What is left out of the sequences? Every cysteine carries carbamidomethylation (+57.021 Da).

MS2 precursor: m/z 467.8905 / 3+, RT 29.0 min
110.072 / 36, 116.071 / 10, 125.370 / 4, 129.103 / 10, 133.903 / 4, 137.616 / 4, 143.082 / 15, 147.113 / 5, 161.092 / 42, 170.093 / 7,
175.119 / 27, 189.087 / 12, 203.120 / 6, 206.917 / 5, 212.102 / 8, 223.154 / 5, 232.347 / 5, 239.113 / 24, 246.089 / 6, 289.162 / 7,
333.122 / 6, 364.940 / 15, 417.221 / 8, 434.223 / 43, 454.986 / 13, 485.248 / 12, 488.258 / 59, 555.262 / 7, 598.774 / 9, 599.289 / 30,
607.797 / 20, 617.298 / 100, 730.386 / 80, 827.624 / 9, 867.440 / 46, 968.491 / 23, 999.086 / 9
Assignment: TSNMTHLEAQNR - very strong
Mods: none
Molecular formula: C55H92N20O21S
Precursor mass error: +2.1 ppm
Intensity explained: 76%
Bond coverage: 9 of 11
Stretches of unproven order: T1-S2, N3-M4
Peak identities:
110.072 imm. H
161.092 a2
175.119 y1
189.087 b2
239.113 TH internal
246.089 NM internal
289.162 y2
333.122 SNM internal
417.221 y3
434.223 y7++
488.258 y4
598.774 y10-NH3++
599.289 y5-H2O
617.298 y5
730.386 y6
867.440 y7
968.491 y8

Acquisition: Organism(s): Homo sapiens. Ions fragmented via HCD.